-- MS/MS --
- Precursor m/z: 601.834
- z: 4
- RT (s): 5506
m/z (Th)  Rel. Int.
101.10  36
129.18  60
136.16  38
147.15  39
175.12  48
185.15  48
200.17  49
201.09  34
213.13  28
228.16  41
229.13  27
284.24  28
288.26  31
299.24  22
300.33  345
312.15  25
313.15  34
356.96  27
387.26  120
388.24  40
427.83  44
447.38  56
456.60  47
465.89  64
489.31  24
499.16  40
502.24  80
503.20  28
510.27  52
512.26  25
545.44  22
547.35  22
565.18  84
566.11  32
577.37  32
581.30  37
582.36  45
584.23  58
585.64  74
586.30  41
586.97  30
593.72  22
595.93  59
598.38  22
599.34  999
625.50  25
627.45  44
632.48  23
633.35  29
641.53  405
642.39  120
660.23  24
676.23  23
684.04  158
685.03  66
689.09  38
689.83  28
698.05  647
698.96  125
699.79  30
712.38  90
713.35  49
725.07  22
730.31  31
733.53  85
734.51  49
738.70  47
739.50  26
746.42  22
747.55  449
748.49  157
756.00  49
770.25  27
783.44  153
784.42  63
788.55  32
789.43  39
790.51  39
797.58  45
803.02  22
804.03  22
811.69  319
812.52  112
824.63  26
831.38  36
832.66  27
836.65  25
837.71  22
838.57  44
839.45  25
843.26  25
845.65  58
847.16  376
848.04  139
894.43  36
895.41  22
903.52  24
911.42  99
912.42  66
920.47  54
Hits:
1. AKAQLISGHSC[Carbamidomethyl]QLVQALPDVIR, probability 99%
Modifications: carbamidomethylation on C11
Elemental formula: C104H178N32O31S
Intensity explained: 56%
Bond coverage: 9 of 21
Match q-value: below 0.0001
Protein match: SPOC domain-containing protein 1 (Spocd1, B1ASB6)
Precursor neutral mass: 2403.307 Da
Peak identities: 175.12 (y(1)) | 300.33 (y(5)^2) | 387.26 (y(3)) | 388.24 (y(3) iso1) | 502.24 (y(4)) | 503.20 (y(4) iso1) | 512.26 (b(5)) | 565.18 (y(15)^3 or b(16)^3) | 581.30 (y(5)-H2O) | 599.34 (y(5)) | 641.53 (b(12)^2) | 698.05 (b(13)^2) | 712.38 (y(6) or b(7)) | 747.55 (b(14)^2) | 783.44 (y(7)) | 784.42 (y(7) iso1) | 811.69 (b(15)^2) | 847.16 (y(15)^2 or b(16)^2) | 911.42 (y(8)) | 912.42 (y(8) iso1)

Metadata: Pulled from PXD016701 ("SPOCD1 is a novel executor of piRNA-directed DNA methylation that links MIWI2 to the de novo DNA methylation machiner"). The sample is from Mus musculus. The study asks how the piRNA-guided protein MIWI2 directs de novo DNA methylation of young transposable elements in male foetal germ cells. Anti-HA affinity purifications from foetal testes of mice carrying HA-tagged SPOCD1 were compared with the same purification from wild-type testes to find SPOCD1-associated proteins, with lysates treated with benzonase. Sample details: material: foetal testis; time: embryonic day 16.5; genotype: Spocd1 HA-tagged (Spocd1HA/+); treatment: benzonase; extract: anti-HA immunoprecipitation. The sample was digested using trypsin. Mass spectrometer Orbitrap Fusion Lumos, fragmentation HCD. The fragment scans are low resolution (about ±0.5 m/z).